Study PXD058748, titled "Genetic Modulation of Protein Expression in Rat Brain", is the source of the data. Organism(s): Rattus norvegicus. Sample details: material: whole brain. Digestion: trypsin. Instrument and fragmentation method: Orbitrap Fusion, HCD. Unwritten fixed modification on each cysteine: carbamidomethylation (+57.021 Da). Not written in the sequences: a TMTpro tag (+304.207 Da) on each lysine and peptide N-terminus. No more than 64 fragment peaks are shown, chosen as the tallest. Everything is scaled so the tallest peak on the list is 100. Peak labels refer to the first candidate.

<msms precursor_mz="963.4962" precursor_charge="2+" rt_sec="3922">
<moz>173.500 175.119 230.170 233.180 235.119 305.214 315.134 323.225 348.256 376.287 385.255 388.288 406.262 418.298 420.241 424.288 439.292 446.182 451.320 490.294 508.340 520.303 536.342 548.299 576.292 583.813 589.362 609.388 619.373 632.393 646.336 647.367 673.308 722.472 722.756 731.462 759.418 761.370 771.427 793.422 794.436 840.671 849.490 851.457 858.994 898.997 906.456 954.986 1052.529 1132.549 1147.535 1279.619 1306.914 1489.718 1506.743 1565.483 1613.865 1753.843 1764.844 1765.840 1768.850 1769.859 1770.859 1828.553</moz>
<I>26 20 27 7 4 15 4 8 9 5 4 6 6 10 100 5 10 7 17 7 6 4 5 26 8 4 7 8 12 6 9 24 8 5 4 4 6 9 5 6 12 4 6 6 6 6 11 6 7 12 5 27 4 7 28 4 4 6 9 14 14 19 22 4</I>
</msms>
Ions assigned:
y1 175.119
tag ion 305.214
b1 420.241
y3-NH3 446.182
a2 520.303
b2 548.299
y4 576.292
a3 619.373
b3 647.367
y5-NH3 673.308
y6 761.370
b4 794.436
b5 851.457
p-NH3(2+) 954.986
b7 1052.529
y10 1132.549
y11 1279.619
y13-NH3 1489.718
y13 1506.743
ID: DQVFGSNLANLCQR - high, 99%
Modifications: only the fixed ones
Precursor error: +1.5 ppm
Explained intensity: 48%
Bonds covered: 9 of 13
Protein: Rho GTPase-activating protein 12 (Arhgap12, A0A8I6AN18)
Location: 648-661
Taxon: Rattus norvegicus
Precursor neutral mass: 1924.978 Da